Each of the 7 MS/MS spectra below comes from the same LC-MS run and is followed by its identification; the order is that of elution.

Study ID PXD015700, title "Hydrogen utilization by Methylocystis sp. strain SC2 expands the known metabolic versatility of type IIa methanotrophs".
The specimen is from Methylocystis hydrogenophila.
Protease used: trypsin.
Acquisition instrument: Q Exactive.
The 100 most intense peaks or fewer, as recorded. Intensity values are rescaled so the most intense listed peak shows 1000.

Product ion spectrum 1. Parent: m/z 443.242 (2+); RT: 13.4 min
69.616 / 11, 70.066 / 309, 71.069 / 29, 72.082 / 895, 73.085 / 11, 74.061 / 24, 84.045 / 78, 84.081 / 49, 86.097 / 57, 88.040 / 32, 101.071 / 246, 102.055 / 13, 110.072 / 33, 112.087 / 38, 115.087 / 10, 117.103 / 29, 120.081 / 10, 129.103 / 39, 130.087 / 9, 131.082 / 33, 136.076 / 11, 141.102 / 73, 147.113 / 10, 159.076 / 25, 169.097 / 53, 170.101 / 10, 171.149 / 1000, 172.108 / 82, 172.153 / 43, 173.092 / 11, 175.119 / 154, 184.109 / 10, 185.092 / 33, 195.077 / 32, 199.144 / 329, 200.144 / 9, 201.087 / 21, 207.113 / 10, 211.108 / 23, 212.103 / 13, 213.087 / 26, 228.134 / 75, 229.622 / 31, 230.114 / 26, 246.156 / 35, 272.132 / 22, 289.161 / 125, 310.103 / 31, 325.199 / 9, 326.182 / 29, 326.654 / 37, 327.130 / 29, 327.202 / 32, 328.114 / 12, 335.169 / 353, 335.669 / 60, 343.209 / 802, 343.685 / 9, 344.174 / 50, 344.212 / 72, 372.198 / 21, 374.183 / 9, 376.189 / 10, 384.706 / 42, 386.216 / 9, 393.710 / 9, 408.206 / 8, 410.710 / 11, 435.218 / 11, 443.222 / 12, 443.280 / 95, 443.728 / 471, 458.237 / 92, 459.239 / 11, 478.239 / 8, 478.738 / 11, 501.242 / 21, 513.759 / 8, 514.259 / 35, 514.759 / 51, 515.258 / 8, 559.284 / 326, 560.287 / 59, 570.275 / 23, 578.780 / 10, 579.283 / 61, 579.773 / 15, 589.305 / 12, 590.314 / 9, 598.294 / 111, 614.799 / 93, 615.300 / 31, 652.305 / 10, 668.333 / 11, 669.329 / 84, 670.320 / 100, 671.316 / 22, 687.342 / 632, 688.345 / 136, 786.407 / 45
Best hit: VVQTDPAR, probability 99%
Backbone bonds with an ion: 7 of 7
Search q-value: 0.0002
Order taken from the database: none
Fragment assignments: [(70.07, "P immonium"), (71.07, "P immonium isotope"), (72.08, "V immonium"), (73.09, "V immonium isotope"), (74.06, "T immonium"), (84.05, "Q-NH3 immonium"), (88.04, "D immonium"), (101.07, "Q immonium"), (112.09, "R-NH3 immonium"), (141.10, "internal PA-CO"), (169.10, "internal PA"), (170.10, "internal PA isotope"), (171.15, "a2"), (172.15, "a2 isotope"), (175.12, "y1"), (185.09, "internal DP-CO"), (199.14, "b2"), (212.10, "internal QT-H2O"), (213.09, "internal DP"), (228.13, "internal VQ"), (229.62, "y4++"), (230.11, "internal QT"), (246.16, "y2"), (325.20, "y3-H2O"), (326.18, "y3-NH3"), (327.20, "b3"), (335.17, "y6-H2O++"), (335.67, "y6-H2O++ isotope"), (343.21, "y3"), (344.17, "y6++"), (344.21, "y3 isotope"), (384.71, "y7-H2O++"), (393.71, "y7++"), (458.24, "y4"), (459.24, "y4 isotope"), (559.28, "y5"), (560.29, "y5 isotope"), (669.33, "y6-H2O"), (670.32, "y6-NH3"), (687.34, "y6"), (688.35, "y6 isotope"), (786.41, "y7")]

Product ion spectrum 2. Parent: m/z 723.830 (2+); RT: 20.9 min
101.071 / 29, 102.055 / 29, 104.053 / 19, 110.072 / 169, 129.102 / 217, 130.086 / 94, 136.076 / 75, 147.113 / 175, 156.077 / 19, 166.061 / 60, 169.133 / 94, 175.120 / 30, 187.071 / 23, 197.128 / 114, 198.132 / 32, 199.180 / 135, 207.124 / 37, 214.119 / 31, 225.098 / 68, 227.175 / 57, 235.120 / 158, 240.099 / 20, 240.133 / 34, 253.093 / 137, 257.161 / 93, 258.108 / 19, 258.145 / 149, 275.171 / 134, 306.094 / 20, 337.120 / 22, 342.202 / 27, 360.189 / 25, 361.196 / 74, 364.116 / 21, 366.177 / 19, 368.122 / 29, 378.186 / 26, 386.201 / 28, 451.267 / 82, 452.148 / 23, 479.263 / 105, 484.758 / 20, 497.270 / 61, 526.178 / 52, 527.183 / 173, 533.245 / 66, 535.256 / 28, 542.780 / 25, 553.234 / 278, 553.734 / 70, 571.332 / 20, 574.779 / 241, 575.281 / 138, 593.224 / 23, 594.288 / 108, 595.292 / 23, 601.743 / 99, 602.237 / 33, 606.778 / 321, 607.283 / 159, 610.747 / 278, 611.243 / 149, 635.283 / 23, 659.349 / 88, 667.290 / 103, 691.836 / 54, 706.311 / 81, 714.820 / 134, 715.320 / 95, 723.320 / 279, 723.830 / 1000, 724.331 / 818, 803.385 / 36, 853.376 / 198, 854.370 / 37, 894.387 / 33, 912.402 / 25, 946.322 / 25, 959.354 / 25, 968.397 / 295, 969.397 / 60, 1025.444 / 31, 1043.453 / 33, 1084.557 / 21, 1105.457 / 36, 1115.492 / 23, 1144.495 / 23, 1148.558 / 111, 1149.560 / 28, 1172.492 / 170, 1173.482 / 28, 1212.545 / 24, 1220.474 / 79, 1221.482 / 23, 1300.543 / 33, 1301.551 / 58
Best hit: LIDHDGSSSMEQK, probability 99%
Backbone bonds with an ion: 9 of 12
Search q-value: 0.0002
Order taken from the database: G6-S9
Fragment assignments: [(101.07, "Q immonium"), (102.06, "E immonium"), (104.05, "M immonium"), (110.07, "H immonium"), (129.10, "y1-H2O"), (130.09, "y1-NH3"), (147.11, "y1"), (199.18, "a2"), (225.10, "internal DH-CO"), (227.18, "b2"), (240.10, "internal EQ-H2O"), (253.09, "internal DH"), (257.16, "y2-H2O"), (258.11, "internal EQ"), (258.15, "y2-NH3"), (275.17, "y2"), (342.20, "b3"), (366.18, "internal IDH"), (368.12, "internal DHD"), (386.20, "y3-H2O"), (451.27, "a4"), (479.26, "b4"), (535.26, "y4"), (553.23, "y10++"), (553.73, "y10++ isotope"), (594.29, "b5"), (595.29, "b5 isotope"), (601.74, "y11-H2O++"), (602.24, "y11-NH3++"), (610.75, "y11++"), (611.24, "y11++ isotope"), (667.29, "y12++"), (714.82, "p-H2O++"), (715.32, "p-H2O++ isotope"), (723.83, "p++"), (724.33, "p++ isotope"), (853.38, "y8"), (894.39, "b9-H2O"), (912.40, "b9"), (968.40, "y9"), (969.40, "y9 isotope"), (1025.44, "b10-H2O"), (1043.45, "b10"), (1105.46, "y10"), (1144.50, "a11"), (1172.49, "b11"), (1220.47, "y11"), (1221.48, "y11 isotope"), (1300.54, "b12")]

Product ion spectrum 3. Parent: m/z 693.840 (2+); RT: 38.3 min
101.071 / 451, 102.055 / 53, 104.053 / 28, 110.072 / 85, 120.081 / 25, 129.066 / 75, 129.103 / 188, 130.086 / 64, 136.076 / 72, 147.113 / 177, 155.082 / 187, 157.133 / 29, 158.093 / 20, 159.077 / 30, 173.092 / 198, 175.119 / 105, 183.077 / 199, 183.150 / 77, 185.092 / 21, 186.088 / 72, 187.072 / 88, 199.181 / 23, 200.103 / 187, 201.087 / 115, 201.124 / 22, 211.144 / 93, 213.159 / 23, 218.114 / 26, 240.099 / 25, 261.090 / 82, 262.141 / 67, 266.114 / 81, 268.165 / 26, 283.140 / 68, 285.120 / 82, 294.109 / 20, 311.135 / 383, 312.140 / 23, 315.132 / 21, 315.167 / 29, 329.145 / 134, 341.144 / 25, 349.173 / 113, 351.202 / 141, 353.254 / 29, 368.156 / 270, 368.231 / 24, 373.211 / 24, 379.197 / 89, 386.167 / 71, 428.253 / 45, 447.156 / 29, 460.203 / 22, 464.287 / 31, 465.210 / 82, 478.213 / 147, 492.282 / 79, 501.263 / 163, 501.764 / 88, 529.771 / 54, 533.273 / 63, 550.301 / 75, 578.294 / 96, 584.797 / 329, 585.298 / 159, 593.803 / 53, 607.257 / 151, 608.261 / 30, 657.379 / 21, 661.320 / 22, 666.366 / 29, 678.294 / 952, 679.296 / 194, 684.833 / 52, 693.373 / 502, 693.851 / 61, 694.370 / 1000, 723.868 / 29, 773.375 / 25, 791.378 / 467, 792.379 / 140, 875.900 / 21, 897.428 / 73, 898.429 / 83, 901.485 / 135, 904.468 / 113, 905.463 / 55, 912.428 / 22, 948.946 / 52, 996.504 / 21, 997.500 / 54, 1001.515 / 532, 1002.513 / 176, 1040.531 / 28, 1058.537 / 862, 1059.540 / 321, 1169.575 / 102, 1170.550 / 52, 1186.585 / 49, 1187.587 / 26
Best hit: EAQGPLIAEESDK, probability 99%
Backbone bonds with an ion: 11 of 12
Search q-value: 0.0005
Order taken from the database: E1-A2
Fragment assignments: [(101.07, "Q immonium"), (102.06, "a1"), (129.10, "y1-H2O"), (130.09, "y1-NH3"), (147.11, "y1"), (155.08, "internal GP"), (158.09, "internal QG-CO"), (173.09, "a2"), (183.08, "b2-H2O"), (183.15, "internal PL-CO"), (186.09, "internal QG"), (200.10, "internal AQ"), (201.09, "b2"), (211.14, "internal PL"), (262.14, "y2"), (268.17, "internal GPL"), (283.14, "internal QGP"), (311.14, "b3-H2O"), (312.14, "b3-H2O isotope"), (329.15, "b3"), (349.17, "y3"), (368.16, "b4-H2O"), (386.17, "b4"), (460.20, "y4-H2O"), (465.21, "b5-H2O"), (478.21, "y4"), (501.26, "y9++"), (501.76, "y9++ isotope"), (529.77, "y10++"), (578.29, "b6-H2O"), (584.80, "y11-H2O++"), (585.30, "y11-H2O++ isotope"), (593.80, "y11++"), (607.26, "y5"), (608.26, "y5 isotope"), (678.29, "y6"), (679.30, "y6 isotope"), (684.83, "p-H2O++"), (773.38, "y7-H2O"), (791.38, "y7"), (792.38, "y7 isotope"), (904.47, "y8"), (1001.52, "y9"), (1002.51, "y9 isotope"), (1040.53, "y10-H2O"), (1058.54, "y10"), (1059.54, "y10 isotope"), (1169.58, "y11-NH3"), (1186.59, "y11"), (1187.59, "y11 isotope")]

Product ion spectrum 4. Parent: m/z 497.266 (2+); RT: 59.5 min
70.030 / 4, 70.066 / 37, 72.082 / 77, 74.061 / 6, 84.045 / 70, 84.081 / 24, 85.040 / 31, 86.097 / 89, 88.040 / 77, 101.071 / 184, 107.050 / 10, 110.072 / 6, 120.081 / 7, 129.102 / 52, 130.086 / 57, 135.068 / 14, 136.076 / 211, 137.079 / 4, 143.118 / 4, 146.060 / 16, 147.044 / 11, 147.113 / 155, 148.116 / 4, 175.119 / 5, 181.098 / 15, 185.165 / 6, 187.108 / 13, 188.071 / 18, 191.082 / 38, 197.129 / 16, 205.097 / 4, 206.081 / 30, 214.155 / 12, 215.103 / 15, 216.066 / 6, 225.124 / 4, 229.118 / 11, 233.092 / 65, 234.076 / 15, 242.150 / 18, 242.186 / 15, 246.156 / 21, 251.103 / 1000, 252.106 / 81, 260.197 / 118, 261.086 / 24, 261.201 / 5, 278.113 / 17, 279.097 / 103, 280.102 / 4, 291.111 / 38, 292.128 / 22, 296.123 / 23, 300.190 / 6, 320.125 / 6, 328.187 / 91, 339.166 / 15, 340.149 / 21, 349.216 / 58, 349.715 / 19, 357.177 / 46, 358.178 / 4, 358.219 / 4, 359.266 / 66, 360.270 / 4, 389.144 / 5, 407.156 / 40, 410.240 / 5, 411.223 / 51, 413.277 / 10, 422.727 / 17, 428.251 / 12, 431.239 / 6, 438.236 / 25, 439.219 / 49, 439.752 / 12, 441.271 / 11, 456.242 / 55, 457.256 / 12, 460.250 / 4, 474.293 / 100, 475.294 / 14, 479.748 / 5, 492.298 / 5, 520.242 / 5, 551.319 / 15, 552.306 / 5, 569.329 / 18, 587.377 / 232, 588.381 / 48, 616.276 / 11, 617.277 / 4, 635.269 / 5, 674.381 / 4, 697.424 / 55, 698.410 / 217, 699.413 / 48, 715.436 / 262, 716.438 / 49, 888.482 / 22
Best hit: DYQLDVIK, probability 99%
Backbone bonds with an ion: 7 of 7
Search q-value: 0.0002
Order taken from the database: none
Fragment assignments: [(72.08, "V immonium"), (84.05, "Q-NH3 immonium"), (84.08, "K-NH3 immonium"), (86.10, "L/I immonium"), (88.04, "a1"), (101.07, "Q immonium"), (129.10, "y1-H2O"), (130.09, "y1-NH3"), (136.08, "Y immonium"), (137.08, "Y immonium isotope"), (147.11, "y1"), (148.12, "y1 isotope"), (187.11, "internal DV-CO"), (214.16, "internal QL-CO"), (215.10, "internal DV"), (229.12, "internal LD"), (242.15, "internal QL"), (242.19, "y2-H2O"), (251.10, "a2"), (252.11, "a2 isotope"), (260.20, "y2"), (261.09, "b2-H2O"), (261.20, "y2 isotope"), (279.10, "b2"), (280.10, "b2 isotope"), (292.13, "internal YQ"), (328.19, "internal LDV"), (349.22, "y6-H2O++"), (349.72, "y6-H2O++ isotope"), (357.18, "internal QLD"), (358.18, "internal QLD isotope"), (358.22, "y6++"), (359.27, "y3"), (360.27, "y3 isotope"), (389.14, "b3-H2O"), (407.16, "b3"), (431.24, "y7-NH3++"), (439.75, "y7++"), (441.27, "internal LDVI"), (456.24, "internal QLDV"), (474.29, "y4"), (475.29, "y4 isotope"), (520.24, "b4"), (587.38, "y5"), (588.38, "y5 isotope"), (635.27, "b5"), (697.42, "y6-H2O"), (698.41, "y6-NH3"), (699.41, "y6-NH3 isotope"), (715.44, "y6"), (716.44, "y6 isotope")]

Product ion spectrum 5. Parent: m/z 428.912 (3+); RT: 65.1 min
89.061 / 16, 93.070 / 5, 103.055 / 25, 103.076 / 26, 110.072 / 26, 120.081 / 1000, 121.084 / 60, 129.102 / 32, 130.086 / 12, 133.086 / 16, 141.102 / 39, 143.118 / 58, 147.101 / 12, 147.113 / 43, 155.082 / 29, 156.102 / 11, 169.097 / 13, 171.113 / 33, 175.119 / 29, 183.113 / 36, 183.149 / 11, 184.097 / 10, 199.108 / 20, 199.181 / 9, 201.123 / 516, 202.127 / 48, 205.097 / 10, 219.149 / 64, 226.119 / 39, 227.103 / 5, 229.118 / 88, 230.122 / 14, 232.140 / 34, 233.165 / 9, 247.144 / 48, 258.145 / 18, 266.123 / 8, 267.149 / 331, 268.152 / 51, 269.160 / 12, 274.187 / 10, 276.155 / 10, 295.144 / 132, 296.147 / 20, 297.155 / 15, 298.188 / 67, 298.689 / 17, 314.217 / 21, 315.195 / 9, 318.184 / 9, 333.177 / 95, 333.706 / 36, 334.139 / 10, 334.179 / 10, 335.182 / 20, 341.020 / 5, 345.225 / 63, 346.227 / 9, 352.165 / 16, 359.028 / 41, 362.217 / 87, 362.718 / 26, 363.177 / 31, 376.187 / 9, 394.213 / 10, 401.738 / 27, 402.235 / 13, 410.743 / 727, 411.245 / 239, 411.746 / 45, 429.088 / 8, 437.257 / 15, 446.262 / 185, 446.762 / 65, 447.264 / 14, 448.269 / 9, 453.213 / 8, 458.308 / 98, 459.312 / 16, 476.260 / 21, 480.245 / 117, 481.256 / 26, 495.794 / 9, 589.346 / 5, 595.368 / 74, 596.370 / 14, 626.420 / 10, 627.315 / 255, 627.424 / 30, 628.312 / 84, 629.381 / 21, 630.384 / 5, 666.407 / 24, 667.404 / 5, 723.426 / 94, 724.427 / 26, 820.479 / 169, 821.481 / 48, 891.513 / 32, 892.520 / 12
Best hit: FFVAPGAHIIGR, probability 99%
Backbone bonds with an ion: 10 of 11
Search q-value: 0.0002
Order taken from the database: none
Fragment assignments: [(110.07, "H immonium"), (120.08, "F immonium"), (121.08, "F immonium isotope"), (141.10, "internal AP-CO"), (143.12, "internal VA-CO"), (155.08, "internal PG"), (169.10, "internal AP"), (171.11, "internal VA"), (175.12, "y1"), (219.15, "internal FV-CO"), (226.12, "internal APG"), (232.14, "y2"), (247.14, "internal FV"), (266.12, "internal GAH"), (267.15, "a2"), (268.15, "a2 isotope"), (295.14, "b2"), (296.15, "b2 isotope"), (297.16, "internal APGA"), (298.19, "y5++"), (298.69, "y5++ isotope"), (318.18, "internal FVA"), (333.71, "y6++"), (345.23, "y3"), (346.23, "y3 isotope"), (362.22, "y7++"), (362.72, "y7++ isotope"), (363.18, "internal PGAH"), (394.21, "b3"), (410.74, "y8++"), (411.25, "y8++ isotope"), (411.75, "y8++ 2nd isotope"), (446.26, "y9++"), (446.76, "y9++ isotope"), (447.26, "y9++ 2nd isotope"), (458.31, "y4"), (459.31, "y4 isotope"), (476.26, "internal PGAHI"), (495.79, "y10++"), (589.35, "internal PGAHII"), (595.37, "y5"), (596.37, "y5 isotope"), (666.41, "y6"), (723.43, "y7"), (724.43, "y7 isotope"), (820.48, "y8"), (821.48, "y8 isotope"), (891.51, "y9"), (892.52, "y9 isotope")]
Further peaks fit a co-eluting peptide: DLFFGEK [z=2] - y1 147.11, b2 229.12, y2 276.16, y3 333.18, b3 376.19, y4 480.25, y5 627.32

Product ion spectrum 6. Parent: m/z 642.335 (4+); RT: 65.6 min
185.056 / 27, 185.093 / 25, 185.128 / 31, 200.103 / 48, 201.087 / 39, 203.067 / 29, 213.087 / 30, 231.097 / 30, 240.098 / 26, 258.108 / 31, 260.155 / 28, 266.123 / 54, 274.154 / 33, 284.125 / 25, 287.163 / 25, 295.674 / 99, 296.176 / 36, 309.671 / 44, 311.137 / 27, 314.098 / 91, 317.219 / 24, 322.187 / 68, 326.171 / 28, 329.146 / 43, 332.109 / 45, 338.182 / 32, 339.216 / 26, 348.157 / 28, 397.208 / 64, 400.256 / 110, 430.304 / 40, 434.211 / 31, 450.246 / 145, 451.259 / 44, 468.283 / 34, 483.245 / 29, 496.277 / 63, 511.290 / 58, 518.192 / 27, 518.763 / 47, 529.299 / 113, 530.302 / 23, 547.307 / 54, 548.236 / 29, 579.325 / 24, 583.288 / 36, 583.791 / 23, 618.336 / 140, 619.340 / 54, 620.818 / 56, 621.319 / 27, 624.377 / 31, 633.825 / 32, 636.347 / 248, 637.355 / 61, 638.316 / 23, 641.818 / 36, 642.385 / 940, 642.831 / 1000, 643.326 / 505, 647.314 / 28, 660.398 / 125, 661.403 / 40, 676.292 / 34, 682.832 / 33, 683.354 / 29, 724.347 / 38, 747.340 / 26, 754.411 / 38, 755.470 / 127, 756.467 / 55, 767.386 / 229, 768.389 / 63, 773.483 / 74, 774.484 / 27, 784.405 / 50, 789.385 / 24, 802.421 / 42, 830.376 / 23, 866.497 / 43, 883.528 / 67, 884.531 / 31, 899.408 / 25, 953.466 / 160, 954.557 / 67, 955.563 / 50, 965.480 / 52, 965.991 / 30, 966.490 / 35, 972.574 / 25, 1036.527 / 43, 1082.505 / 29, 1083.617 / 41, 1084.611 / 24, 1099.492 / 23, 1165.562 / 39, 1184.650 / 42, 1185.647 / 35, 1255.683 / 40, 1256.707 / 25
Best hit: AIHQPAPSYAEQATEAQILETGIK, probability 99%
Backbone bonds with an ion: 15 of 23
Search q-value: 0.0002
Order taken from the database: A1-I2, P7-S8, T14-E15, A16-Q17, L19-T21, G22-K24
Fragment assignments: [(185.09, "internal PS"), (185.13, "b2"), (200.10, "internal QA"), (201.09, "internal AE"), (213.09, "internal TE-H2O"), (231.10, "internal TE"), (240.10, "internal EQ-H2O"), (258.11, "internal EQ"), (266.12, "internal HQ"), (274.15, "b5++"), (309.67, "b6++"), (311.14, "internal AEQ-H2O"), (317.22, "y3"), (322.19, "b3"), (329.15, "internal AEQ"), (348.16, "internal PSY"), (400.26, "y4-H2O"), (450.25, "b4"), (483.25, "b9++"), (518.76, "b10++"), (547.31, "b5"), (548.24, "internal PSYAE"), (583.29, "b11++"), (583.79, "b11++ isotope"), (618.34, "b6"), (619.34, "b6 isotope"), (638.32, "b12-H2O++"), (647.31, "b12++"), (660.40, "y6"), (661.40, "y6 isotope"), (676.29, "internal PSYAEQ"), (682.83, "b13++"), (724.35, "b14-H2O++"), (755.47, "y7-H2O"), (756.47, "y7-H2O isotope"), (773.48, "y7"), (774.48, "y7 isotope"), (784.41, "b8-H2O"), (802.42, "b8"), (883.53, "y8-H2O"), (884.53, "y8-H2O isotope"), (954.56, "y9-H2O"), (955.56, "y9-H2O isotope"), (965.48, "b9"), (966.49, "b9 isotope"), (972.57, "y9"), (1036.53, "b10"), (1083.62, "y10-H2O"), (1084.61, "y10-H2O isotope"), (1165.56, "b11"), (1184.65, "y11-H2O"), (1185.65, "y11-H2O isotope"), (1255.68, "y12-H2O")]

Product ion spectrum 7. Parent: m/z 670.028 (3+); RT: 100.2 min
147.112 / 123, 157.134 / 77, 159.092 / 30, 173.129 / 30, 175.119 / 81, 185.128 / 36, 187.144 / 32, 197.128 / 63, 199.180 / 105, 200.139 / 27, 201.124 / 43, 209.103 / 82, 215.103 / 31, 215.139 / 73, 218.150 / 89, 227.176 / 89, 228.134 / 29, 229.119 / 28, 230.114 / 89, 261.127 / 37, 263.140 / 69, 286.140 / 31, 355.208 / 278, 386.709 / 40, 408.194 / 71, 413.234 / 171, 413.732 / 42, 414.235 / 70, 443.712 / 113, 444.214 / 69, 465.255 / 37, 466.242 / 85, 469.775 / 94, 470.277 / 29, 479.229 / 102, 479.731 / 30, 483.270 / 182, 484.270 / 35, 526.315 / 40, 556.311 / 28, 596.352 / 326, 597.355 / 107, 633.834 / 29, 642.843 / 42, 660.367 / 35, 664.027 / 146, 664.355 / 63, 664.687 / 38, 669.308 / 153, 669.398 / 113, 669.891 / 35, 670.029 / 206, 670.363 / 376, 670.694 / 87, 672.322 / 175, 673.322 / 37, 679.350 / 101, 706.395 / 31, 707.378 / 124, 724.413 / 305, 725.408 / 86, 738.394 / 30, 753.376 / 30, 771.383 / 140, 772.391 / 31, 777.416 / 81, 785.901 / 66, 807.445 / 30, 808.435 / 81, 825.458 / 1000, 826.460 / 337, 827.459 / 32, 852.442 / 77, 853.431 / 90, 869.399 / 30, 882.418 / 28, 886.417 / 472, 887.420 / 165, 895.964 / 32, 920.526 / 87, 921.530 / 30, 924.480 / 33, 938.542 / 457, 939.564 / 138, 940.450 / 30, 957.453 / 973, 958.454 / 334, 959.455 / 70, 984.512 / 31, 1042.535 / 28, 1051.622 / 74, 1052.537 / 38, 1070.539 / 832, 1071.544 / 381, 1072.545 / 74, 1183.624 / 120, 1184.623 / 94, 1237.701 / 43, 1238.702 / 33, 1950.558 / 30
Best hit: KGIDEEVDAILTQLQHAK, probability 99%
Backbone bonds with an ion: 12 of 17
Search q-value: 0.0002
Order taken from the database: K1-E6
Fragment assignments: [(147.11, "y1"), (157.13, "internal AI-CO"), (185.13, "internal AI"), (187.14, "internal LT-CO"), (197.13, "internal LT-H2O"), (199.18, "internal IL-CO"), (200.14, "y2-H2O"), (201.12, "y2-NH3"), (209.10, "internal HA"), (215.10, "internal VD"), (215.14, "internal LT"), (218.15, "y2"), (227.18, "internal IL"), (229.12, "internal ID"), (230.11, "internal TQ"), (263.14, "b5-H2O++"), (286.14, "internal GID"), (355.21, "y3"), (413.23, "y7++"), (413.73, "y7++ isotope"), (443.71, "b8++"), (444.21, "b8++ isotope"), (465.26, "y4-H2O"), (466.24, "y4-NH3"), (469.78, "y8++"), (470.28, "y8++ isotope"), (479.23, "b9++"), (479.73, "b9++ isotope"), (483.27, "y4"), (484.27, "y4 isotope"), (526.32, "y9++"), (596.35, "y5"), (597.36, "y5 isotope"), (633.83, "b12-H2O++"), (642.84, "b12++"), (660.37, "y12-NH3++"), (664.03, "p-H2O+++"), (664.36, "p-H2O+++ isotope"), (664.69, "p-H2O+++ 2nd isotope"), (670.03, "p+++"), (670.36, "p+++ isotope"), (670.69, "p+++ 2nd isotope"), (672.32, "b6"), (673.32, "b6 isotope"), (707.38, "y6-NH3"), (724.41, "y6"), (753.38, "b7-H2O"), (771.38, "b7"), (772.39, "b7 isotope"), (807.45, "y7-H2O"), (808.44, "y7-NH3"), (825.46, "y7"), (826.46, "y7 isotope"), (827.46, "y7 2nd isotope"), (869.40, "b8-NH3"), (886.42, "b8"), (887.42, "b8 isotope"), (895.96, "b16++"), (920.53, "y8-H2O"), (921.53, "y8-H2O isotope"), (938.54, "y8"), (957.45, "b9"), (958.45, "b9 isotope"), (959.46, "b9 2nd isotope"), (1051.62, "y9"), (1052.54, "b10-H2O"), (1070.54, "b10"), (1071.54, "b10 isotope"), (1072.55, "b10 2nd isotope"), (1183.62, "b11"), (1184.62, "b11 isotope"), (1237.70, "y11"), (1238.70, "y11 isotope")]